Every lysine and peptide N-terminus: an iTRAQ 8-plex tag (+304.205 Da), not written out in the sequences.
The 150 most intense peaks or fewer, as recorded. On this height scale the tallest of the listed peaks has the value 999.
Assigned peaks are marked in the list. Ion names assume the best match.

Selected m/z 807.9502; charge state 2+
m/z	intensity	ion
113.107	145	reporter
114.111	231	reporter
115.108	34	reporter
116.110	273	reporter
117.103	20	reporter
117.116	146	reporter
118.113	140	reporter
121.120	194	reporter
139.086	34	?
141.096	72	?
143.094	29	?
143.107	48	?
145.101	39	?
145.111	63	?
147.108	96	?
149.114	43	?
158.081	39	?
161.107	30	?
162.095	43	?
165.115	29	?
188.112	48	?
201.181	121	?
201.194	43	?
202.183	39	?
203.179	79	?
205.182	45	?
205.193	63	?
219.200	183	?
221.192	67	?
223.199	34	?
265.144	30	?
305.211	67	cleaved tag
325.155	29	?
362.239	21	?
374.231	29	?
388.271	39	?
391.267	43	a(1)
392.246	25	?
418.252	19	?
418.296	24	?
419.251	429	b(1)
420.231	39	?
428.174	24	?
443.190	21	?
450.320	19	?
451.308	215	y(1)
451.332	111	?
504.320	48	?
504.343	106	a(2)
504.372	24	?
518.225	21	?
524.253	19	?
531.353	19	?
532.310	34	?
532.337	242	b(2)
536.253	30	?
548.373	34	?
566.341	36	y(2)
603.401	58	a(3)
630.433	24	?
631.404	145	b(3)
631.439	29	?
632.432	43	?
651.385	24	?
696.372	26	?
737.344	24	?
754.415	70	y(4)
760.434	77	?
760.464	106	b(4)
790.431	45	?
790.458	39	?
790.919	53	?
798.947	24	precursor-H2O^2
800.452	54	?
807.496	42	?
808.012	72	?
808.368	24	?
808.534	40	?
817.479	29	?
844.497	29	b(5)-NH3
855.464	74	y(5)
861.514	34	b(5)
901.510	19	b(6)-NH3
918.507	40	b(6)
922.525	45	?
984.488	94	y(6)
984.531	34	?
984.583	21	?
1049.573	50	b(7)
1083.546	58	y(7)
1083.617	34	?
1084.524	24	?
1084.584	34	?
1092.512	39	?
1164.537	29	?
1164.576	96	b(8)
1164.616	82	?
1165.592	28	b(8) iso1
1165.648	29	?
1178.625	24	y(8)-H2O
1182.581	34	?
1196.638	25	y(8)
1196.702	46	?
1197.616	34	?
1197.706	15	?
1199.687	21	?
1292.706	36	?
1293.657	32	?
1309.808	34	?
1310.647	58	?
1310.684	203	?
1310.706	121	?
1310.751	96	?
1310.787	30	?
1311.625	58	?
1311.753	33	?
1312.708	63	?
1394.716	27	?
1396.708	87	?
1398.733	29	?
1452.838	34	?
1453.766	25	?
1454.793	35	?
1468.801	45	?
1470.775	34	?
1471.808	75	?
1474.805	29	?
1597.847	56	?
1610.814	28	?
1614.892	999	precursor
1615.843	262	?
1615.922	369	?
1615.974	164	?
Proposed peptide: NLVETGMDK - 99%
Modifications: only the fixed ones; Formula: C55[13C]14H119N17[15N]2O22S; Explained intensity: 45%; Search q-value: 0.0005; Protein: DUF1641 domain-containing protein (TEU_11430, A0A097QWR8); Protein's organism: Thermococcus eurythermalis

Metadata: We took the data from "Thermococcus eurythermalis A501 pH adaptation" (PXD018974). Species: Thermococcus eurythermalis. Cells lysed in urea/thiourea/CHAPS buffer, reduced, alkylated and acetone-precipitated; trypsin digest; 8-plex iTRAQ labelling; SCX fractionation into 20 fractions; nano-LC C18 reversed-phase, TripleTOF 5600, IDA positive mode. The sample: strain: A501; material: cells; medium: Thermococcales rich medium; time: mid-exponential phase; mixed conditions: pH 4, pH 7 (control), pH 9; genome: CP008887-CP008888. Peptides were generated by digestion with trypsin. For these measurements the instrument was TripleTOF 5600.